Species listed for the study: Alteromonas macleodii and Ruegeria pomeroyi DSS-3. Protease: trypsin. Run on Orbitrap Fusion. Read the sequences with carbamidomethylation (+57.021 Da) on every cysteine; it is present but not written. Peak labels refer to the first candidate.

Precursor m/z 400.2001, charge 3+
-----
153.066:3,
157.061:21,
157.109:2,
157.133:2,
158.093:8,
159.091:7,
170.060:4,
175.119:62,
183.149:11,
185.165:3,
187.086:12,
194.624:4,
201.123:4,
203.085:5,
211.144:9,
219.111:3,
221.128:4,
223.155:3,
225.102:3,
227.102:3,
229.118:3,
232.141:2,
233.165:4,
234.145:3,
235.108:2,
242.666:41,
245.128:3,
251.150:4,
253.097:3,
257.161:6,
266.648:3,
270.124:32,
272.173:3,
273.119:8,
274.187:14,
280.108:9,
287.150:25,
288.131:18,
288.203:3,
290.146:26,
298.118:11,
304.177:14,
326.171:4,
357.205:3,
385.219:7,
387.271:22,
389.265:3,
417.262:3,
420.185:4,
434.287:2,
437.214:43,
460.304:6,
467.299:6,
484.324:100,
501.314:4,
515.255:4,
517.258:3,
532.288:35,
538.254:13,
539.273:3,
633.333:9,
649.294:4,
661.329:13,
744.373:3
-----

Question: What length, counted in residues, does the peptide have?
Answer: The peptide has 9 residues.

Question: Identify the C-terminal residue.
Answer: Arginine, written R.

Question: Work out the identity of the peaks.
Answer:
  175.119 y1 +R
  290.146 y2 +D
  437.214 y3 +F
  219.111 y3++
  304.177 b2 +FR
  417.262 b3 +L
  532.288 b4 +D
  266.648 b4++
  661.329 b5 +E
  157.109 y1-H2O
  158.093 y1-NH3
  273.119 y2-NH3
  420.185 y3-NH3
  649.294 y5-H2O
  517.258 y8-H2O++
  287.150 b2-NH3
  744.373 b6-H2O
  389.265 a3
  633.333 a5
  385.219 internal RLD

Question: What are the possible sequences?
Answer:
* FRLDETFDR, 99%